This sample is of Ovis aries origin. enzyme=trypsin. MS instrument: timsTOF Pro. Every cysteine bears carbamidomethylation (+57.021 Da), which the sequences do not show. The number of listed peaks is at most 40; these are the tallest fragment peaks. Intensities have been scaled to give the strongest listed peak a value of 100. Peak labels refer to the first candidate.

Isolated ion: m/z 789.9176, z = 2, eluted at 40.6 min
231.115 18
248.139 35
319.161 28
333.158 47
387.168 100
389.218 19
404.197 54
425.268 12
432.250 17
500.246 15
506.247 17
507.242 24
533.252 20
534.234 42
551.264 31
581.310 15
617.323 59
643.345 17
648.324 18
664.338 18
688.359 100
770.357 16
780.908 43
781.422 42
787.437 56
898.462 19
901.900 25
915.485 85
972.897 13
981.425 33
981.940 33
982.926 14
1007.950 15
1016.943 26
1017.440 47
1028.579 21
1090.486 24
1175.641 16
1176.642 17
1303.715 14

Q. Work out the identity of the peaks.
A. 319.16 is y3+ +GDK | 432.25 is y4+ +L | 617.32 is y6+ +GQ | 688.36 is y7+ +A | 787.44 is y8+ +V | 915.49 is y9+ +Q | 1028.58 is y10+ +I | 1175.64 is y11+ +F | 1303.72 is y12+ +Q | 404.20 is b3+ +QFQ | 551.26 is b4+ +F | 664.34 is b5+ +I | 898.46 is y9-NH3+ | 643.35 is y12-H2O++ | 387.17 is b3-NH3+ | 533.25 is b4-H2O+ | 534.23 is b4-NH3+ | 248.14 is a2+ | 780.91 is precursor-H2O++ | 389.22 is internal-QFI | 1176.64 is y11+ iso1

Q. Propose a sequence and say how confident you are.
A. QFQFIQVAGQLGDK
ID confidence: firm
Lower-ranked matches: none in contention

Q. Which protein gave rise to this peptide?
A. Hyaluronan and proteoglycan link protein 3 (JEQ12_007709, A0A835ZXX5), residues 210 to 223; number of other genes with the same peptide: 2.

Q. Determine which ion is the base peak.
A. That's y7+ at m/z 688.359, in other words the last 7 residues (AGQLGDK), charge 1+.

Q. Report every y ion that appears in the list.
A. y3, y4, y6, y7, y8, y9, y10, y11 and y12.